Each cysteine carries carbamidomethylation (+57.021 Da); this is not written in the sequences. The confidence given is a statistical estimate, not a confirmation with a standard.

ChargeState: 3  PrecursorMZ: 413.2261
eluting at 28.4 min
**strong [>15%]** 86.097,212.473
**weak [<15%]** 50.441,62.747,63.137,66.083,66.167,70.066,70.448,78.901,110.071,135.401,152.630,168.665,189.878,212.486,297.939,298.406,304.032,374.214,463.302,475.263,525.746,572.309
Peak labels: 70.066 is imm P; 86.097 is imm L/I; 110.071 is imm H; 374.214 is y3; 475.263 is y4; 572.309 is y5
Assignment: ISLHTNPTAQR, 90%
Modified residues: none; Formula: C52H88N18O17; Matched intensity: 22%; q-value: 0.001; Protein match: Orotidine 5'-phosphate decarboxylase (CNAG_04961, J9VIF2); Residues: 14-24; Species: Cryptococcus neoformans; Precursor neutral mass: 1236.656 Da

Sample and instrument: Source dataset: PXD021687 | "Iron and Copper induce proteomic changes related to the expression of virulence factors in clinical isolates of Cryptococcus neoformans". Derived from Cryptococcus neoformans VNI. Conditions of this sample: strain: clinical isolate 2807 (VNI); material: cytoplasmic protein extract of yeast cells; medium: minimal medium. Proteins were subjected to digestion with trypsin. What were the spectra measured on? Q Exactive HF.